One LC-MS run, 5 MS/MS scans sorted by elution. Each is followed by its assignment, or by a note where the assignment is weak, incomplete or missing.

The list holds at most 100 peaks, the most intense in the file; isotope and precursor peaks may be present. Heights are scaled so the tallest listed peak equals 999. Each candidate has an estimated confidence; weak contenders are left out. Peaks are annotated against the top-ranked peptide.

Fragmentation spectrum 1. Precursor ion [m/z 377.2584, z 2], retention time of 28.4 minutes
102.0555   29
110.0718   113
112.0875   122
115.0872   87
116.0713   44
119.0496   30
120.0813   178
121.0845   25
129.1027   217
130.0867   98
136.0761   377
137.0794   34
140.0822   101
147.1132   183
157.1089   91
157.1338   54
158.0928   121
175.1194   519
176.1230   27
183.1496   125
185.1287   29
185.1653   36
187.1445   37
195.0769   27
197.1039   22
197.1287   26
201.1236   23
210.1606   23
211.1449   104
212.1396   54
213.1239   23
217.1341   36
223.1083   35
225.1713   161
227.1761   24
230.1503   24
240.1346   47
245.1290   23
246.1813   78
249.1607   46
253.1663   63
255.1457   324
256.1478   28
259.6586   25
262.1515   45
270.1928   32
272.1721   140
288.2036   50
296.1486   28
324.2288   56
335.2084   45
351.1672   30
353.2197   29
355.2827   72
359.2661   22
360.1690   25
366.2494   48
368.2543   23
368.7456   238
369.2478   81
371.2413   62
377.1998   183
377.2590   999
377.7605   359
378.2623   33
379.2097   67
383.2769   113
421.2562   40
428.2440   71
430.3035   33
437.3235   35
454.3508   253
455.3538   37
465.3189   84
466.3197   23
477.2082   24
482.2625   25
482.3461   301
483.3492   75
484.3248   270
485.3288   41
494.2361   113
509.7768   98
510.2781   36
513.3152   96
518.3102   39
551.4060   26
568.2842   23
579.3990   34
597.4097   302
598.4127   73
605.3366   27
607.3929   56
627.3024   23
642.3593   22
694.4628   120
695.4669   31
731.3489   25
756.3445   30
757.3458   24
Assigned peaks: none
Sequences that fit: no reliable match

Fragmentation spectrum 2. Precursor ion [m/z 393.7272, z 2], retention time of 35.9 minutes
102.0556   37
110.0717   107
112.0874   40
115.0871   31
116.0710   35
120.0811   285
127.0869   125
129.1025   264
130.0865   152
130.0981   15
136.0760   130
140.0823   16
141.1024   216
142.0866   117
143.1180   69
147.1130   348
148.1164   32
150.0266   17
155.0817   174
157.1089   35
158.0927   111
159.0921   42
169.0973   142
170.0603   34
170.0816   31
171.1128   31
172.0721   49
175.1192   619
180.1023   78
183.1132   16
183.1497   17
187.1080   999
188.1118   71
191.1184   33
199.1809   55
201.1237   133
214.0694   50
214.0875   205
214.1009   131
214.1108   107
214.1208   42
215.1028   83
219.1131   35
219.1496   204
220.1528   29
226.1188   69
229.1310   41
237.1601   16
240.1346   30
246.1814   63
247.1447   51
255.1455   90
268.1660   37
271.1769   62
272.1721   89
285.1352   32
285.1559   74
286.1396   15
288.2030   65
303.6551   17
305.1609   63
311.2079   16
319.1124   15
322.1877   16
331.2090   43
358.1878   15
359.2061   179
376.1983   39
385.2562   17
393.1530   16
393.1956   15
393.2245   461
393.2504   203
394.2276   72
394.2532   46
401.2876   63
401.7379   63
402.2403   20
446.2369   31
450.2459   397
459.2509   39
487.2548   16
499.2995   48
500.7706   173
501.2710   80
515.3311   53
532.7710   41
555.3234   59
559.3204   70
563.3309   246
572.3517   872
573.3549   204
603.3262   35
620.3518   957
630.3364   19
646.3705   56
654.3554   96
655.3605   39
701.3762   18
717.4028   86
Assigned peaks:
ion	m/z
immonium R-NH3	112.0874
y1-H2O	157.1089
y1-NH3	158.0927
y1	175.1192
a2	187.1080
a2 13C	188.1118
y2-NH3	271.1769
internal GNL	285.1559
y2	288.2030
y3	401.2876
y4	515.3311
y5-NH3	555.3234
y5	572.3517
y5 13C	573.3549
Sequences that fit:
1. DVGNLLR, 0.85

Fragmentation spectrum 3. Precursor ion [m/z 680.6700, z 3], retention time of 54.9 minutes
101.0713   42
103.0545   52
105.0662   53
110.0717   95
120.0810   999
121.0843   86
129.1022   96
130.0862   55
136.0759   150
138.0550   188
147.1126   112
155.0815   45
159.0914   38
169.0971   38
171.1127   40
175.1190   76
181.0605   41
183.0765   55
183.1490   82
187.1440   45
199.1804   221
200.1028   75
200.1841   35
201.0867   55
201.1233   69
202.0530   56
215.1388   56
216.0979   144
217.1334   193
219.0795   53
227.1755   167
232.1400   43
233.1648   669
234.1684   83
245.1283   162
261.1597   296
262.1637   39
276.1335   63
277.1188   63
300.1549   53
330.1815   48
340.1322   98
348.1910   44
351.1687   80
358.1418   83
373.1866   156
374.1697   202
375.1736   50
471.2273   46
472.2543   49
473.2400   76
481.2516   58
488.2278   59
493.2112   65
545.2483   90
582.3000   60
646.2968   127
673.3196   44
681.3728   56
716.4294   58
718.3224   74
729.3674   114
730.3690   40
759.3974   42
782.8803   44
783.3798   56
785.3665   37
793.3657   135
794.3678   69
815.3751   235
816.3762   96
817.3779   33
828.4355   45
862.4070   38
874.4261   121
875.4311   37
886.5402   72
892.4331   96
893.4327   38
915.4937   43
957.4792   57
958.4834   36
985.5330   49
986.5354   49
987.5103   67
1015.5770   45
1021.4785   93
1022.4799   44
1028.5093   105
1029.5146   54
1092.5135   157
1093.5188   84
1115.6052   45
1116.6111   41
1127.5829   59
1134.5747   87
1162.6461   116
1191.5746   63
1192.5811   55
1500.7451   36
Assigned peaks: none
Sequences that fit: no peptide assigned

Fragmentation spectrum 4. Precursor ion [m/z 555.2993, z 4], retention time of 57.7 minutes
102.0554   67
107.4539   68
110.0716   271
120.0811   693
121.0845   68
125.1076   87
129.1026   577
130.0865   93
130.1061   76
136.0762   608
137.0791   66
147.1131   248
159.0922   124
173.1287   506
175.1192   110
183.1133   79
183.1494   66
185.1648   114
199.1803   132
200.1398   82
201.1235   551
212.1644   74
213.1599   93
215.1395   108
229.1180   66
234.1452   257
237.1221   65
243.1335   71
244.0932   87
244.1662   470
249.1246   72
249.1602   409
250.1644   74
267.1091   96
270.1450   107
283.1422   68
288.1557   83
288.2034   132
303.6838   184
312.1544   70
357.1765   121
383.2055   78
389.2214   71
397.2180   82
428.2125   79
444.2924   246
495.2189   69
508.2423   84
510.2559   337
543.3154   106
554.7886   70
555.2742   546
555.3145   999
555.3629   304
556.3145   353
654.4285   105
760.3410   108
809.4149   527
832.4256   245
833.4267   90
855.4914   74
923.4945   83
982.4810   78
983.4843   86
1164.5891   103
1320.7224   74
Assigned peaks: none
Sequences that fit: unidentified

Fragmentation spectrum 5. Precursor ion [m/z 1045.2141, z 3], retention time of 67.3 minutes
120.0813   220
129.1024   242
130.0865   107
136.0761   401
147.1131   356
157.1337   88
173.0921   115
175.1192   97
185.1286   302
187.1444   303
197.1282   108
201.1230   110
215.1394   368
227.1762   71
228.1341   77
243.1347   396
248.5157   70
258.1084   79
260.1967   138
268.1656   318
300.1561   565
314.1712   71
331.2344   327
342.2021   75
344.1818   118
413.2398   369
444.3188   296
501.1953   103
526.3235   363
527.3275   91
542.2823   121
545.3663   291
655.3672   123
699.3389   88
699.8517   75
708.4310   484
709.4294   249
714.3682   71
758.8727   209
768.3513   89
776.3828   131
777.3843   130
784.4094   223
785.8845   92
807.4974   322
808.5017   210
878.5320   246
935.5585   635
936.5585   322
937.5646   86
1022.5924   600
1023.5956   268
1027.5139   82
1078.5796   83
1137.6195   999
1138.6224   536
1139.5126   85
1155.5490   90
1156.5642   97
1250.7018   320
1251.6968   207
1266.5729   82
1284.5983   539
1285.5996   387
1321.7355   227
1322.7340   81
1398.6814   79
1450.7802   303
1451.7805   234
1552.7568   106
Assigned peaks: none
Sequences that fit: no peptide assigned

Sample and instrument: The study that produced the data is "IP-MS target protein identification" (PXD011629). Recorded for this sample: material: SDS-PAGE gel band of immunoprecipitate; treatment: immunoprecipitation with monoclonal antibody; extract: antibody pull-down, in-gel digest. Proteolysis: trypsin. Fragmentation method: HCD.